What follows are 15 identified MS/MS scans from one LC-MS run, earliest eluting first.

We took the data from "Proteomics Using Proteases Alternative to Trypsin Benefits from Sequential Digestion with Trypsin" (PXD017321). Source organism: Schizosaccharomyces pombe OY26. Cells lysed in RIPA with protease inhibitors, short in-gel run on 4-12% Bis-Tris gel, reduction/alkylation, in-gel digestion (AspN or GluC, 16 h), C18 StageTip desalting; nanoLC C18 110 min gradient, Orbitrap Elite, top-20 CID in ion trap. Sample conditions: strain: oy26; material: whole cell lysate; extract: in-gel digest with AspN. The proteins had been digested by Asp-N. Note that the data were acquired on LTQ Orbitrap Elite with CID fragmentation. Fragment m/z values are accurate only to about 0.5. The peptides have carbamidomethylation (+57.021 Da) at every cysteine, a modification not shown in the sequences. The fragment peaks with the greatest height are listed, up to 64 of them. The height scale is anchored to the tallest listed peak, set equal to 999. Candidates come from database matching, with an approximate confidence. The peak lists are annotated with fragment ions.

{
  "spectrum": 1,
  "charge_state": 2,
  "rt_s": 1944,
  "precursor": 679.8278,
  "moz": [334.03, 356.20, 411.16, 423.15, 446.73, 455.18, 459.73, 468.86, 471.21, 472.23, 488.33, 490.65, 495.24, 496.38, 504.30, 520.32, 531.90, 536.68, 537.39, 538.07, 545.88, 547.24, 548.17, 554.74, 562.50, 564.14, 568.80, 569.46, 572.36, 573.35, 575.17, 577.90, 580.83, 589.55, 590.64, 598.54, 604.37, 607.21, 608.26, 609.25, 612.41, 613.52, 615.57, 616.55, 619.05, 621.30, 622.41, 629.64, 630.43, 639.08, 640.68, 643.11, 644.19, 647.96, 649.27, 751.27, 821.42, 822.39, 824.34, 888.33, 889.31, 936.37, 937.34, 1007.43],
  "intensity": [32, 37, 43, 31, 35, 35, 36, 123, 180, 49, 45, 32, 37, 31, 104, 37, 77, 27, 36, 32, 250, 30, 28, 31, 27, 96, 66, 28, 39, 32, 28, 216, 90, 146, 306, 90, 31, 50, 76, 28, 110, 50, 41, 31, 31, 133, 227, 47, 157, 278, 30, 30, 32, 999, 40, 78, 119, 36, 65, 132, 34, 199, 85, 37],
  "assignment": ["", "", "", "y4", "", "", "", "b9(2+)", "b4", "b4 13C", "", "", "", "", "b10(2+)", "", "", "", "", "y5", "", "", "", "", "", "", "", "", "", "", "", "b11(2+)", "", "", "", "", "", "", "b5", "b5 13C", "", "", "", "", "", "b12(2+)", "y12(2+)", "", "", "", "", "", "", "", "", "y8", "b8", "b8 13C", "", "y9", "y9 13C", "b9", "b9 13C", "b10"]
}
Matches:
#1 DRAKHGGVDAM[+15.9949]SV, 0.99
Bonds covered: 8 of 12

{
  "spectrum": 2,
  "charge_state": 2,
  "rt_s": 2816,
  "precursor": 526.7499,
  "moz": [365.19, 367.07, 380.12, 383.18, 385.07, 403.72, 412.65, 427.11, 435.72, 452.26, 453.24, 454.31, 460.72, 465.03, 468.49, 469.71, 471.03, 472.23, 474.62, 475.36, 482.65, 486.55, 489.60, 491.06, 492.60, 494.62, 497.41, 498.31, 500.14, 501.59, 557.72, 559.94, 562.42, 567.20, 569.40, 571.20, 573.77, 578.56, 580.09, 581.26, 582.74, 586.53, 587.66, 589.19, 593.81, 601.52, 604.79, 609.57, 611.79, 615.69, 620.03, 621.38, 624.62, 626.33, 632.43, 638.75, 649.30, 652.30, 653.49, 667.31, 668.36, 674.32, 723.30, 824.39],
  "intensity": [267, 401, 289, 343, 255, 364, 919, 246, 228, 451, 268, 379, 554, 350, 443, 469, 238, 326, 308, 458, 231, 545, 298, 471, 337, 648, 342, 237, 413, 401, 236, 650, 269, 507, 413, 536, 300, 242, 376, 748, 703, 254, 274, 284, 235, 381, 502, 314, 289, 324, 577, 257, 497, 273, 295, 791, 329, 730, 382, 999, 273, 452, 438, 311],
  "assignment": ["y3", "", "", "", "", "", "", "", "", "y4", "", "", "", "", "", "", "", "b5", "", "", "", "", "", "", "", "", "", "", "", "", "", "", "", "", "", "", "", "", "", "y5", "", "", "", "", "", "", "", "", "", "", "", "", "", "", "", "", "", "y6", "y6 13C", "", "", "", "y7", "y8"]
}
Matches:
#1 DLTAAESKAM[+15.9949], 0.99
Bonds covered: 6 of 9

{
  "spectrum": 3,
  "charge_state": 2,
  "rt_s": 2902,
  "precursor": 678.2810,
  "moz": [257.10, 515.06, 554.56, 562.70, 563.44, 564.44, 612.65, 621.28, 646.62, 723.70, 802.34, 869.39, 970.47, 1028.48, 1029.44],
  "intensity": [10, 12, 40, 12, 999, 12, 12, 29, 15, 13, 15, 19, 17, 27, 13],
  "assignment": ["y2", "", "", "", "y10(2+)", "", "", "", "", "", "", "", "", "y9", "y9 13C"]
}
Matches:
#1 DDPPENCTAVTH, 0.90
Bonds covered: 3 of 11

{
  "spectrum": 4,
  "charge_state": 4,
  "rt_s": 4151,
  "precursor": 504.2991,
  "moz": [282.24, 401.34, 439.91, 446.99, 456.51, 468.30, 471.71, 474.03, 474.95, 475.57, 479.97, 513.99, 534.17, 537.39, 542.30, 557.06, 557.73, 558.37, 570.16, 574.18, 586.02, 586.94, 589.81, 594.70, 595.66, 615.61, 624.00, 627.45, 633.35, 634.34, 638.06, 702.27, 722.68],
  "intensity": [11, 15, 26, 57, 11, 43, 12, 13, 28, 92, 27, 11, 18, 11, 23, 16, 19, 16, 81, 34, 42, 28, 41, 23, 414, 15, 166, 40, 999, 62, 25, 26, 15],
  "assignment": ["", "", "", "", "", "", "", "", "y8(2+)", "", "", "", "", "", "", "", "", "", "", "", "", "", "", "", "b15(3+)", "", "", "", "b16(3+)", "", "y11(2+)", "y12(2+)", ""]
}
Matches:
#1 DRIVQKGRLYPGRMLLV, 0.99
Bonds covered: 5 of 16

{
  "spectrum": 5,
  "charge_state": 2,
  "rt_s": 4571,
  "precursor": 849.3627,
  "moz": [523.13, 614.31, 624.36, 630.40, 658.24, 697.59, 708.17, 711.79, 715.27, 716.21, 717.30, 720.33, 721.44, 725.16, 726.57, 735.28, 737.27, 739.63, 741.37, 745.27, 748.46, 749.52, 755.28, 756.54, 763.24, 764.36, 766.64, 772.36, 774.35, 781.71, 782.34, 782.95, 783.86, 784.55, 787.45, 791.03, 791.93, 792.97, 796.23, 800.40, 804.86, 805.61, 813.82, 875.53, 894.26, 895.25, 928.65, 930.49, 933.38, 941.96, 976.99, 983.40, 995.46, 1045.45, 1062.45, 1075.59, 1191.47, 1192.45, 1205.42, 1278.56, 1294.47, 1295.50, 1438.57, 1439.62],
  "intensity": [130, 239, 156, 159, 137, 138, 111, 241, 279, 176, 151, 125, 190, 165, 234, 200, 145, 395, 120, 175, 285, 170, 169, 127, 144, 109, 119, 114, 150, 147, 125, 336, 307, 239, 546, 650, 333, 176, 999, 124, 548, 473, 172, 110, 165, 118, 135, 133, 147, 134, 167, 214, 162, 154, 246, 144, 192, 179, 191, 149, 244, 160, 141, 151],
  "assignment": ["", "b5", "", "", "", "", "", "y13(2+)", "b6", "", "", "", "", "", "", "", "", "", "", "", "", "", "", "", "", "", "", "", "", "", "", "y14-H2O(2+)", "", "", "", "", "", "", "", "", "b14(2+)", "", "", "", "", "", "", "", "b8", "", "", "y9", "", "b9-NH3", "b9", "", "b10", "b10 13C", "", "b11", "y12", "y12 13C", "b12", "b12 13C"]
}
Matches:
#1 DCKPLTMSEESCGIA, 0.99
Bonds covered: 10 of 14

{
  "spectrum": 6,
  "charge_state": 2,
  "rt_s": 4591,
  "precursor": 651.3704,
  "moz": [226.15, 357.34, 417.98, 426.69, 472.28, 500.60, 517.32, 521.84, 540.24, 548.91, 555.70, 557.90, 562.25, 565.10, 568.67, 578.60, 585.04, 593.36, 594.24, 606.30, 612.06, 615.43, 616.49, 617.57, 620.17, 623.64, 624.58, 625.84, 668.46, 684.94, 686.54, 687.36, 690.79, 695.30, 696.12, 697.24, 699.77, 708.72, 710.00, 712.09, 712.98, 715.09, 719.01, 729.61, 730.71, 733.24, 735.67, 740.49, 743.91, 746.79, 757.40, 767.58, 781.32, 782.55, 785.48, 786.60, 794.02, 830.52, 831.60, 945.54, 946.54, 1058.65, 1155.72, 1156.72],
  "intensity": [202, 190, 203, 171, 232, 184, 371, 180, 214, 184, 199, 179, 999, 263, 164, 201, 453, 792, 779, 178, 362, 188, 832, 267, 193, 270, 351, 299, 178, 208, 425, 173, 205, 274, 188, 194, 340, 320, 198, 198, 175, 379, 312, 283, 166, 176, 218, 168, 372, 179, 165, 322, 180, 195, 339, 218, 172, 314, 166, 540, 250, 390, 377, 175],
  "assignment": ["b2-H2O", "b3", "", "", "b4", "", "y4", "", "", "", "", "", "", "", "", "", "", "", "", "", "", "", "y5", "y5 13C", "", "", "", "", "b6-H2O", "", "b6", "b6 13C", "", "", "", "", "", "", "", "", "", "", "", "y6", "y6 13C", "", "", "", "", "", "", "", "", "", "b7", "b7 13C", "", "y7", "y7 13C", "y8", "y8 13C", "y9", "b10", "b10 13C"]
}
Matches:
#1 DKIDTIVKEIQ, 0.99
Bonds covered: 7 of 10

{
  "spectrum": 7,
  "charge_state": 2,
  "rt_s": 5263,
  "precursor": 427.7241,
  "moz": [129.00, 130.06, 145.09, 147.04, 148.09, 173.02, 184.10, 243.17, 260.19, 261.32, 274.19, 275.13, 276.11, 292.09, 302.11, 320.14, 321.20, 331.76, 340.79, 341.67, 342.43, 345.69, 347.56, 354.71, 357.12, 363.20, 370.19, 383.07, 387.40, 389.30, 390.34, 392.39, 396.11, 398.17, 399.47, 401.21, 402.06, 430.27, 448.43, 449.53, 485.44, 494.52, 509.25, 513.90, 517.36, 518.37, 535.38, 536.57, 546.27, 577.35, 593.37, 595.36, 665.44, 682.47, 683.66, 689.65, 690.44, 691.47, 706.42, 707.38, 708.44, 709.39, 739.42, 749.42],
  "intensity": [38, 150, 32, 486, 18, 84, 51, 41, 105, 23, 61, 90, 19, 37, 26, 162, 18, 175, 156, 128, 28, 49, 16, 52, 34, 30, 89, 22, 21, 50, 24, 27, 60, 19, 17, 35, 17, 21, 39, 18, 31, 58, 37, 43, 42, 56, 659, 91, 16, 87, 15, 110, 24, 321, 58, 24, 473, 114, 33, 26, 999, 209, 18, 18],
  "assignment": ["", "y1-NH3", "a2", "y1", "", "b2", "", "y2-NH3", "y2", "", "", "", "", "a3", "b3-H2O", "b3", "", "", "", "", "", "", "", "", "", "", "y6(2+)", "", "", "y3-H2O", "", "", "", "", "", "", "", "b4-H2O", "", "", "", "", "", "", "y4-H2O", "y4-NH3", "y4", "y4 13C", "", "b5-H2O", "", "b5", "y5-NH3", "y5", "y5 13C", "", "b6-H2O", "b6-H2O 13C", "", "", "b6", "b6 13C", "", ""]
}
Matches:
#1 DGFKFLQ, 0.99
Bonds covered: 5 of 6

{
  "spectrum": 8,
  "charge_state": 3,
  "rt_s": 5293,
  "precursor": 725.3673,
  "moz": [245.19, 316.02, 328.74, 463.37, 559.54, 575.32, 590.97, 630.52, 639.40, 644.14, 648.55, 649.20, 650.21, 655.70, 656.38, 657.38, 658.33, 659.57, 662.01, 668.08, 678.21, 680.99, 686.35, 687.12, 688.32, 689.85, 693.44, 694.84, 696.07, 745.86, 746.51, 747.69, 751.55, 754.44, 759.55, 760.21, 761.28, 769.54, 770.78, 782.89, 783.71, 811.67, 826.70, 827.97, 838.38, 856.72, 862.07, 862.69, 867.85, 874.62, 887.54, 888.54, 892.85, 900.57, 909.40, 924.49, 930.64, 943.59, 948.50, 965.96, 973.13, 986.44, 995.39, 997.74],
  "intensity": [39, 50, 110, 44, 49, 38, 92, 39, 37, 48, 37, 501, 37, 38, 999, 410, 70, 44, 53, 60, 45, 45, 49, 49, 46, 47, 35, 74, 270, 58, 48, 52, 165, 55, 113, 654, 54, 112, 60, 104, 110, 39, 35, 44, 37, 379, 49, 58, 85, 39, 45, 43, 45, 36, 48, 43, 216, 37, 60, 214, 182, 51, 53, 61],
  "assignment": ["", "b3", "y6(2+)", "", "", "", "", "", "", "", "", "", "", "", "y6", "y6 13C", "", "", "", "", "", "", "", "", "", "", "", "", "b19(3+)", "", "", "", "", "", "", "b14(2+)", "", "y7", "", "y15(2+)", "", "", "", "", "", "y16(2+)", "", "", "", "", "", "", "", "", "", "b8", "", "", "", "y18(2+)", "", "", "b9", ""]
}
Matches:
#1 DEAFFAENAPKNALPAERIA, 0.99
Bonds covered: 9 of 19

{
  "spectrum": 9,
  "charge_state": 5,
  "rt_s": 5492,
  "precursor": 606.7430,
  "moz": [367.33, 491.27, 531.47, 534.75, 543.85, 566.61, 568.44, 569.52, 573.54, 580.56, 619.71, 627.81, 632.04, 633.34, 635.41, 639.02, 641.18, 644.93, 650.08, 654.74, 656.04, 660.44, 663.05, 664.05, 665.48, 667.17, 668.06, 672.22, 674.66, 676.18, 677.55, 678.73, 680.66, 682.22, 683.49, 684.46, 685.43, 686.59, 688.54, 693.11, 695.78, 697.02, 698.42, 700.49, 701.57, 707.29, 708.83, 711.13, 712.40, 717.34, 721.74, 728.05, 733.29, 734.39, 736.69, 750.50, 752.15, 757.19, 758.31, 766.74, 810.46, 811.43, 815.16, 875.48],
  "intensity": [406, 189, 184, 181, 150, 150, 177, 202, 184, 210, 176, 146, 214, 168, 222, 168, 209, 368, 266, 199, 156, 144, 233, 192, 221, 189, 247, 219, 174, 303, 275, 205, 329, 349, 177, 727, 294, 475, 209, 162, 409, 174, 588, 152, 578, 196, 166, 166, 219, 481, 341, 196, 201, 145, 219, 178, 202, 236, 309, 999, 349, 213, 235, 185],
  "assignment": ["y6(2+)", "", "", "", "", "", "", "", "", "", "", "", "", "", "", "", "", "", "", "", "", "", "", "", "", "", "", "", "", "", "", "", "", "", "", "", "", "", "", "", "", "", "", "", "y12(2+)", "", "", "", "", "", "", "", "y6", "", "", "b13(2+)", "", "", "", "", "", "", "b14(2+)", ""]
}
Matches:
#1 DKEKVRQAIVNSMENLIKAEPKITKF, 0.90
Bonds covered: 3 of 25

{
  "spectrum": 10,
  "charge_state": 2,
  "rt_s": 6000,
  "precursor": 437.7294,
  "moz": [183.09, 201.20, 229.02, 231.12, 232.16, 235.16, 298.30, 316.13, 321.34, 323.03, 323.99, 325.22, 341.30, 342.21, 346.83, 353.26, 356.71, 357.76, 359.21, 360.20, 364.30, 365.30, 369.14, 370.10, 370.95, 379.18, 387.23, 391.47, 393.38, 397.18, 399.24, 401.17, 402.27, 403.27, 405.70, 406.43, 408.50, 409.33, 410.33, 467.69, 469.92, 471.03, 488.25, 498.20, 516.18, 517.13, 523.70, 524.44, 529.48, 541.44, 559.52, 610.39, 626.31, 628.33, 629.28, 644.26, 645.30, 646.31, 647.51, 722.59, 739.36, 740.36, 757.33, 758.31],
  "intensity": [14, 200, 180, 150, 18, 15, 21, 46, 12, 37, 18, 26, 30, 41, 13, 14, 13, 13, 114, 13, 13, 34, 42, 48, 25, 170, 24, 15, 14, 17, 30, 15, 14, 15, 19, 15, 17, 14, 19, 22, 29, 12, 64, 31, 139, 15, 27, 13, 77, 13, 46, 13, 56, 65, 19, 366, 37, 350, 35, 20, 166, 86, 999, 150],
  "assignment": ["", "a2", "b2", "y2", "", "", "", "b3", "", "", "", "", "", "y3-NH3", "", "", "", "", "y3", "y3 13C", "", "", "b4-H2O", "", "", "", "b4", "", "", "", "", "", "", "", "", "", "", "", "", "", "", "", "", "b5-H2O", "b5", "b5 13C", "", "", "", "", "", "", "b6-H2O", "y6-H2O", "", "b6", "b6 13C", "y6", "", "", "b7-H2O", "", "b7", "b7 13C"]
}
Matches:
#1 DLSAEQLV, 0.99
Bonds covered: 6 of 7

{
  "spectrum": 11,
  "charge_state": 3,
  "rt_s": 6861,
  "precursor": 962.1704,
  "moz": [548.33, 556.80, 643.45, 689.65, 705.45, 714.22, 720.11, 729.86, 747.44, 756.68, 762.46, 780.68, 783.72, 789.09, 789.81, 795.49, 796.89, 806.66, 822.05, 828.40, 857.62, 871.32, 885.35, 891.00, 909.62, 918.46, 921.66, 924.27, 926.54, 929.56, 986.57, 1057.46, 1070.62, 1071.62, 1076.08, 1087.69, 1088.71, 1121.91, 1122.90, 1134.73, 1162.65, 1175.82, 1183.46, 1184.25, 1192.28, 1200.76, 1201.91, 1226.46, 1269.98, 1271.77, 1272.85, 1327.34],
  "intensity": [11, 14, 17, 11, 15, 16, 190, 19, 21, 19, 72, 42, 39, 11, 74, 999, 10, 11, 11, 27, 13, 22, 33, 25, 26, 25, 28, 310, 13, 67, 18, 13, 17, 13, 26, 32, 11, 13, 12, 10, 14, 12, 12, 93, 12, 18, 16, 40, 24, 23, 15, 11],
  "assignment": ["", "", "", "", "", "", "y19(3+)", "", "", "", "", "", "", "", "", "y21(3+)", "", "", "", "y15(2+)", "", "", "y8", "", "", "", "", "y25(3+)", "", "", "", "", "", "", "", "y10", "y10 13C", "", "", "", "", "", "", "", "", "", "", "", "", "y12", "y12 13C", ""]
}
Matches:
#1 DTIGDPECRSVVQRAITTLERVGNVV, 0.90
Bonds covered: 7 of 25

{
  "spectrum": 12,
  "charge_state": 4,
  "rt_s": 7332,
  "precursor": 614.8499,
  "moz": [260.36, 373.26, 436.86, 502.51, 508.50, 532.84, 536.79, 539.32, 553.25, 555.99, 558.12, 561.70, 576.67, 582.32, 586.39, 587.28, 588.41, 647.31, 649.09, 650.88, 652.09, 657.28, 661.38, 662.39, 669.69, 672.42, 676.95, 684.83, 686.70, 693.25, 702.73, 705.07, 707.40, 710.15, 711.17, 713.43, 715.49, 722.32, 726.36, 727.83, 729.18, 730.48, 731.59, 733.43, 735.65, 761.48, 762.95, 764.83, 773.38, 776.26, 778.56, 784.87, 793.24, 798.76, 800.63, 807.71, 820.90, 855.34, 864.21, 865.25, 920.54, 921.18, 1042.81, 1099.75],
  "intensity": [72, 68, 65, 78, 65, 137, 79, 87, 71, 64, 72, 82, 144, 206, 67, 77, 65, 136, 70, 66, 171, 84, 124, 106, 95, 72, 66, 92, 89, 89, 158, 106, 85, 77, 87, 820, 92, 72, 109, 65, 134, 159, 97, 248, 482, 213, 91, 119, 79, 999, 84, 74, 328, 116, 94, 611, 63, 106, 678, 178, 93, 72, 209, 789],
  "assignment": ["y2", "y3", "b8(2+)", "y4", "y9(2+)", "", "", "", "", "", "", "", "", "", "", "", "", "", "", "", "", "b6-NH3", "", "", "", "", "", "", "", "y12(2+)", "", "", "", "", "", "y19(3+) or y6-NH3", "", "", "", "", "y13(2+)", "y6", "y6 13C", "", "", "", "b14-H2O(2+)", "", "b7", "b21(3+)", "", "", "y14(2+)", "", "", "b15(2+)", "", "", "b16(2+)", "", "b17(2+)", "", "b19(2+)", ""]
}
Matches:
#1 DGFPRTVVQAEKLTALLDELKL, 0.99
Bonds covered: 12 of 21

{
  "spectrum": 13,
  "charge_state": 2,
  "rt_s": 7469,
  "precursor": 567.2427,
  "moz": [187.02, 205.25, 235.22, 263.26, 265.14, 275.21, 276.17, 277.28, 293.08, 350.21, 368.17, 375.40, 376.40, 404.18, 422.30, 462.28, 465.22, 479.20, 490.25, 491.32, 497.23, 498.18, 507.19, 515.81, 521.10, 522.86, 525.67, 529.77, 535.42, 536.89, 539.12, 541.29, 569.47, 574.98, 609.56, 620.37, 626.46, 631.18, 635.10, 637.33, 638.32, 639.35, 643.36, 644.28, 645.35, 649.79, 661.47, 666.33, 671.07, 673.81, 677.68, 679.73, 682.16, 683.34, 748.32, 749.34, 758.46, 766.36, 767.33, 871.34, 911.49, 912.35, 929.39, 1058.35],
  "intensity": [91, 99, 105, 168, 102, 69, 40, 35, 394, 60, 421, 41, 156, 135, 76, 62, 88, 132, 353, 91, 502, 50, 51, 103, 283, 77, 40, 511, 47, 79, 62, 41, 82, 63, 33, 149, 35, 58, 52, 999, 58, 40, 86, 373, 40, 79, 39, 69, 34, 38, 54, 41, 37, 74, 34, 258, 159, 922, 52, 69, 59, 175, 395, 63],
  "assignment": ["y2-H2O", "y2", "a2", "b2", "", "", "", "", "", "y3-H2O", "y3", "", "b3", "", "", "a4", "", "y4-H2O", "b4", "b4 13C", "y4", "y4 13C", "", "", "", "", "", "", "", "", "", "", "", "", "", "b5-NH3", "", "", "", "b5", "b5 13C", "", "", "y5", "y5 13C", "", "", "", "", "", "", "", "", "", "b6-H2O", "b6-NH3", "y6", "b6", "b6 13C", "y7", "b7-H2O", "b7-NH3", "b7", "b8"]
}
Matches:
#1 DFLNFEYEG, 0.99
Bonds covered: 7 of 8

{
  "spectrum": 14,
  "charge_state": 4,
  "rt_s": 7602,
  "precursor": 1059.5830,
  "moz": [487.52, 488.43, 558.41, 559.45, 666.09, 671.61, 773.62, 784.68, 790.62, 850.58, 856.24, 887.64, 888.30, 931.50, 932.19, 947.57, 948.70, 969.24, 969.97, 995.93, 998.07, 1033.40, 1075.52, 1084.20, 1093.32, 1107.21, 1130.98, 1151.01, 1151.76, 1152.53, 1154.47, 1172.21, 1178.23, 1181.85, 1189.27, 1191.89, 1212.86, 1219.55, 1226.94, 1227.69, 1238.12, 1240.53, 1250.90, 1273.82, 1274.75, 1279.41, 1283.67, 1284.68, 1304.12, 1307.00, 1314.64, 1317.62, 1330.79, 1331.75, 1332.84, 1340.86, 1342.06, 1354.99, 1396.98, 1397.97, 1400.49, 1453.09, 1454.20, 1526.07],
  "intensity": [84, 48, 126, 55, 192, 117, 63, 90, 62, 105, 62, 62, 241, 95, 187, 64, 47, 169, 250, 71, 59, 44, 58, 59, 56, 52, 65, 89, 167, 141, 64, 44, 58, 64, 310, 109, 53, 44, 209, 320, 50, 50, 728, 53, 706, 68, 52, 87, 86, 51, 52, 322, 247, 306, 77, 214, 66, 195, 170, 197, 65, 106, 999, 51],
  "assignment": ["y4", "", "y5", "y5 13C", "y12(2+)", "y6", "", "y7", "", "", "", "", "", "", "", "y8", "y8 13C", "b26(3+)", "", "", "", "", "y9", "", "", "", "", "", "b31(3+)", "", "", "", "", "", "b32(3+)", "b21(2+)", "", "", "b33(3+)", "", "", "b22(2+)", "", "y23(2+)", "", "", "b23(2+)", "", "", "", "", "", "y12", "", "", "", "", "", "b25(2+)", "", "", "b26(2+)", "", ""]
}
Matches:
#1 VEAEQVHQSLRSLVLSYAHFSPSILIPASQYLLAAQLR, 0.90
Bonds covered: 12 of 37

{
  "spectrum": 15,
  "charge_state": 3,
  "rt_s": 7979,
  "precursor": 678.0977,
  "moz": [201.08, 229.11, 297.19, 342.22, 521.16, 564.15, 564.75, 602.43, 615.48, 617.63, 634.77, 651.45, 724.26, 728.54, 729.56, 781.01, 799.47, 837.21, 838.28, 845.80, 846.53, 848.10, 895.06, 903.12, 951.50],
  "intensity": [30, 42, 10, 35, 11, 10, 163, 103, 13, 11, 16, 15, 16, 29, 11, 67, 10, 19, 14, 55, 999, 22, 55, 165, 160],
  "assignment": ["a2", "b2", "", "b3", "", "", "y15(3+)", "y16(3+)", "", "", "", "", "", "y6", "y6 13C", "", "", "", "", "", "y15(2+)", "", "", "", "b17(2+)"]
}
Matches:
#1 DLLPQIQAIKLAIEKLLI, 0.90
Bonds covered: 4 of 17